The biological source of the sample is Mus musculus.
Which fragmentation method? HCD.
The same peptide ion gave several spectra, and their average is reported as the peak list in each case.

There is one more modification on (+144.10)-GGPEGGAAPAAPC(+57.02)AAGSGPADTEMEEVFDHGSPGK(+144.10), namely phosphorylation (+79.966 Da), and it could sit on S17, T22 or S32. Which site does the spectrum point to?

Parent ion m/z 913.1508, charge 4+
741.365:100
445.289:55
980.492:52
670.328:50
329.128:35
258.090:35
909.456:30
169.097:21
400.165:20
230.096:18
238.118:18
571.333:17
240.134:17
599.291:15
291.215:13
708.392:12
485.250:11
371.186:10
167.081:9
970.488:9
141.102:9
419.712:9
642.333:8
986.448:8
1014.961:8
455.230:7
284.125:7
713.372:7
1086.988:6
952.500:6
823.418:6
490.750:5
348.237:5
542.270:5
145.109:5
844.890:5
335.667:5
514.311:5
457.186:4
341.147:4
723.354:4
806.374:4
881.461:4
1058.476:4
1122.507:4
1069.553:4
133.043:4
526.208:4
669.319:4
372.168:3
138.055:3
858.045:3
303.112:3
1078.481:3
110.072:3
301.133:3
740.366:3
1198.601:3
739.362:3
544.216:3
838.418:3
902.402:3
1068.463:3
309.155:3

site: S32 | peptide: (+144.10)-GGPEGGAAPAAPC(+57.02)AAGSGPADTEMEEVFDHGS(+79.97)PGK(+144.10). What is seen for y6 at 806.374 and y8 at 1068.463 fits S32 and does not fit T22. y6 at 806.374 and y8 at 1068.463: consistent with S32, not with S17.

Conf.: firm
Fragment assignments: 110.072 immonium H, 133.043 immonium C(cam), 141.102 AP-CO internal, 145.109 intact tag, 169.097 AP internal, 230.096 PC(+57.02)-CO internal, 240.134 AAP internal, 258.090 PC(+57.02) internal, 284.125 GPE internal, 291.215 y1, 303.112 C(+57.02)AA internal, 329.128 APC(+57.02) internal, 341.147 GPEG internal, 348.237 y2, 400.165 FDH internal, 445.289 y3, 457.186 FDHG internal, 485.250 b4, 514.311 y4-H3PO4, 542.270 b5, 544.216 PC(+57.02)AAGS internal, 571.333 y5-H3PO4, 599.291 b6, 642.333 a7, 670.328 b7, 708.392 y6-H3PO4, 713.372 a8, 723.354 b8-H2O, 741.365 b8, 806.374 y6, 823.418 y7-H3PO4, 838.418 b9, 844.890 y14-H3PO4++, 881.461 a10, 902.402 y15-H3PO4++, 909.456 b10, 952.500 a11, 970.488 y8-H3PO4, 980.492 b11, 986.448 y17-H3PO4++, 1014.961 y18-H3PO4++, 1058.476 y19-H3PO4++, 1068.463 y8, 1069.553 y9-H3PO4, 1086.988 y20-H3PO4++, 1122.507 y21-H3PO4++, 1198.601 y10-H3PO4